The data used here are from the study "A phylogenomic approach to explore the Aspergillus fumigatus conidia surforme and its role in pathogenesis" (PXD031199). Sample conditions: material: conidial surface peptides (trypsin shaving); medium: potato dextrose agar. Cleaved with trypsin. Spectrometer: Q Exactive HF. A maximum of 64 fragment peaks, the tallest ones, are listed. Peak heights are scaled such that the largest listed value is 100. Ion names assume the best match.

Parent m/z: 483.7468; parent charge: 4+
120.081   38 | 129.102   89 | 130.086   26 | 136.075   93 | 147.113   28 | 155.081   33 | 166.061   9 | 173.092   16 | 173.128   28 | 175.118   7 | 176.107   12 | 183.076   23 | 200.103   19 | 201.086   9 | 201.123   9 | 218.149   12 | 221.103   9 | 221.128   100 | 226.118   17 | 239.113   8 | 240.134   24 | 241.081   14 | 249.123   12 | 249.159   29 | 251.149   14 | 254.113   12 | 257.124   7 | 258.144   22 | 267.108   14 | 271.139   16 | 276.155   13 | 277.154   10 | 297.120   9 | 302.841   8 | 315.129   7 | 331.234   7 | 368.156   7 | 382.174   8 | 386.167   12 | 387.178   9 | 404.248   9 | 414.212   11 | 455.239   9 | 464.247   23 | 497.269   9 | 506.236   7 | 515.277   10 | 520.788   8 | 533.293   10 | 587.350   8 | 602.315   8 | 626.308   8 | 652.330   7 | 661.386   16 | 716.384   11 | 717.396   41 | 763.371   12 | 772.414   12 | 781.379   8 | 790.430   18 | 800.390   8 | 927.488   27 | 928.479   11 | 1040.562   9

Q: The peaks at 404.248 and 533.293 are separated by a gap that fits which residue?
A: The match is glutamate (E): gap 129.045, residue mass 129.043.

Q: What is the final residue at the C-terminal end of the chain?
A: Lysine, i.e. K.

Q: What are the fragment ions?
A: y1-H2O (129.102); y1-NH3 (130.086); imm(Y) (136.075); y1 (147.113); a2 (173.092); b2-H2O (183.076); b2 (201.086); b3-H2O (254.113); y2-H2O (258.144); int. AAQ (271.139); y2 (276.155); b4-H2O (382.174); y3 (404.248); int. YIH (414.212); y7-H2O 2+ (455.239); y7 2+ (464.247); y4-H2O (515.277); y8 2+ (520.788); y4 (533.293); y9 2+ (602.315); y5 (661.386); y6-H2O (772.414); y6 (790.430); y7 (927.488); y8 (1040.562)

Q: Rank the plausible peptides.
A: EAAQESLYIHEKEKEK
How sure: high

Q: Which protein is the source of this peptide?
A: ATPase inhibitor, mitochondrial (Aud_000448, A0A8H3S8R3, Aspergillus udagawae), residues 50 to 65 (shared; other genes: 1).

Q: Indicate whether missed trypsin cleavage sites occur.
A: Missed sites: 2, after K12 and K14.

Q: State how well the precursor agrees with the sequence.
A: Against the calculated m/z of 483.7482, the error is -2.9 ppm.